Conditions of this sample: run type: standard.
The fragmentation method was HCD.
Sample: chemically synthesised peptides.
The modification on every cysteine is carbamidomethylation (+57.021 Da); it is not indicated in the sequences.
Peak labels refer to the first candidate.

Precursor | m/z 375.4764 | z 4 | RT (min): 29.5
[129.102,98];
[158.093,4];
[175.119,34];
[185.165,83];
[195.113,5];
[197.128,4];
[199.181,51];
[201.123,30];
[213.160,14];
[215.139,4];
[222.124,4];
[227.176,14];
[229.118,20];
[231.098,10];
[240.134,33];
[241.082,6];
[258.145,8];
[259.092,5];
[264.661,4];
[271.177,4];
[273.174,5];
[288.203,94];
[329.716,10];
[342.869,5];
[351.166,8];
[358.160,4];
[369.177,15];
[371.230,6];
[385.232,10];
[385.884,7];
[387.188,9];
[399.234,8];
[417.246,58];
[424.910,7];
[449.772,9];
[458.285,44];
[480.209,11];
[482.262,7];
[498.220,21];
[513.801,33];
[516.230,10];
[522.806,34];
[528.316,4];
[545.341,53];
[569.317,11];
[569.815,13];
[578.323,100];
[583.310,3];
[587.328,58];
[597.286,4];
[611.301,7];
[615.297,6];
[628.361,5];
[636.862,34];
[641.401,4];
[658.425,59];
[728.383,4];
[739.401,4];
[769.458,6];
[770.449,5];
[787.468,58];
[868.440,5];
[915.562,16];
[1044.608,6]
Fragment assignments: 175.119 [y1 +R], 288.203 [y2 +I], 417.246 [y3 +E], 545.341 [y4 +K], 273.174 [y4++], 658.425 [y5 +L], 329.716 [y5++], 787.468 [y6 +E], 915.562 [y7 +K], 458.285 [y7++], 1044.608 [y8 +E], 522.806 [y8++], 587.328 [y9++ +E], 636.862 [y10++ +V], 424.910 [y10+++], 227.176 [b2 +LL], 158.093 [y1-NH3], 271.177 [y2-NH3], 399.234 [y3-H2O], 528.316 [y4-NH3], 264.661 [y4-NH3++], 641.401 [y5-NH3], 769.458 [y6-H2O], 770.449 [y6-NH3], 385.232 [y6-H2O++], 449.772 [y7-NH3++], 513.801 [y8-H2O++], 578.323 [y9-H2O++], 199.181 [a2], 185.165 [int(LV-CO)], 201.123 [int(VE-CO)], 213.160 [int(LV)], 229.118 [int(VE)], 231.098 [int(EE-CO)], 240.134 [int(EK-H2O)], 241.082 [int(EE-H2O)], 258.145 [int(EK)], 259.092 [int(EE)], 358.160 [int(VEE)], 369.177 [int(EEK-H2O)], 371.230 [int(KEL)], 387.188 [int(EEK)], 516.230 [int(EEKE)]
Matches: {"LLVEEKELKEIR": "99%"}
Molecular formula: C67H119N17O21; Calculated mass: 1497.8766 Da; Precursor error: -0.1 ppm; Cleavages seen: 10 of 11; Order taken from the database: none